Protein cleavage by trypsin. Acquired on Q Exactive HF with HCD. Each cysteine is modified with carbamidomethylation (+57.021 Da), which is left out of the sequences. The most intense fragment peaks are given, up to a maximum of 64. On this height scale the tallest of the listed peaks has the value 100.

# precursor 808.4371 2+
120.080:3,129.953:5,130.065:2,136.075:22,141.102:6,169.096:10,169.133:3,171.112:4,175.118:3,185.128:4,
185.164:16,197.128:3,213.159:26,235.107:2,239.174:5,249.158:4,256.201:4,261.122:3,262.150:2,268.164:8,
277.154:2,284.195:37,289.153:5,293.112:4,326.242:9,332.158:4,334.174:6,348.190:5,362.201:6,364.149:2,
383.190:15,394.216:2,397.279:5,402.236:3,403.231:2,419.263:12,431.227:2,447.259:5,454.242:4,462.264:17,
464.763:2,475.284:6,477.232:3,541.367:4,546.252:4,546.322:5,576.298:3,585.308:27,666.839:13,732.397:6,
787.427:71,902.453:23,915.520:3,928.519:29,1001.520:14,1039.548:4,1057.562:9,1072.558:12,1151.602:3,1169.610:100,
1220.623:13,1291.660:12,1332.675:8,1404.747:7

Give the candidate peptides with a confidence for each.
LGIYPAVDPLDSISR [very high]

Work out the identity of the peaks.
175.118 = y1 | 262.150 = y2 | 462.264 = y4 | 787.427 = y7 | 394.216 = y7++ | 902.453 = y8 | 1001.520 = y9 | 1072.558 = y10 | 1169.610 = y11 | 585.308 = y11++ | 1332.675 = y12 | 666.839 = y12++ | 171.112 = b2 | 284.195 = b3 | 447.259 = b4 | 1151.602 = y11-H2O | 576.298 = y11-H2O++ | 256.201 = a3 | 419.263 = a4 | 141.102 = internal PA-CO | 169.096 = internal PA | 249.158 = internal IY-CO | 261.122 = internal YP | 268.164 = internal PAV | 277.154 = internal IY | 332.158 = internal YPA | 334.174 = internal GIY | 383.190 = internal PAVD | 431.227 = internal GIYP | 136.075 = immonium Y

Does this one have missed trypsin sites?
It has none.

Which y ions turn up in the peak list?
y1, y2, y4, y7, y8, y9, y10, y11 and y12.